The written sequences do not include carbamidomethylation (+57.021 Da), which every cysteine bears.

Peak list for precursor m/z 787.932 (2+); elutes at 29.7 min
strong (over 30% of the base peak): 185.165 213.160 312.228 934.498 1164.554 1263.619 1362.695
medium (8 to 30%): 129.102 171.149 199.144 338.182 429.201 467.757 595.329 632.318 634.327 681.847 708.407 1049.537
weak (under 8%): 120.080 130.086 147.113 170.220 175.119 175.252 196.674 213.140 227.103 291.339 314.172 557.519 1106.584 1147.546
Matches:
- VIVVDDPELKEYR (90%)
Formula: C71H115N17O23
Monoisotopic mass: 1573.8352 Da
Share of listed intensity explained: 89%
Backbone bonds with an ion: 9 of 12
From protein: Electron transfer flavoprotein FAD-binding domain protein (etfA, B0M9M9)
Species: Anaerostipes caccae
Stretches of unproven order: V1-I2, P7-E8, K10-E11
Peak assignments: 934.498 y7 | 213.160 b2 | 1263.619 y10 | 1164.554 y9 | 185.165 a2 | 1362.695 y11 | 312.228 b3 | 681.847 y11 2+ | 467.757 y7 2+ | 1049.537 y8 | 632.318 y10 2+ | 171.149 int. VV-CO | 338.182 y2 | 708.407 y5 | 429.201 int. VVDD | 595.329 y4 | 199.144 int. VV | 314.172 int. VVD | 1147.546 y9-NH3 | 175.119 y1 | 227.103 int. PE

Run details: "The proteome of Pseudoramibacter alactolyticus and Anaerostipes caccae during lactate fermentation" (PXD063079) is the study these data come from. Organisms in this study: Anaerostipes caccae and Pseudoramibacter alactolyticus. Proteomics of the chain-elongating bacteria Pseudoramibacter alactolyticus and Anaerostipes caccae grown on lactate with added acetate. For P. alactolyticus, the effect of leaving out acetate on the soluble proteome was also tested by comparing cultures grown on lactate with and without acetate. Protein cleavage by trypsin. The instrument in this experiment was Q Exactive; ions were fragmented by HCD.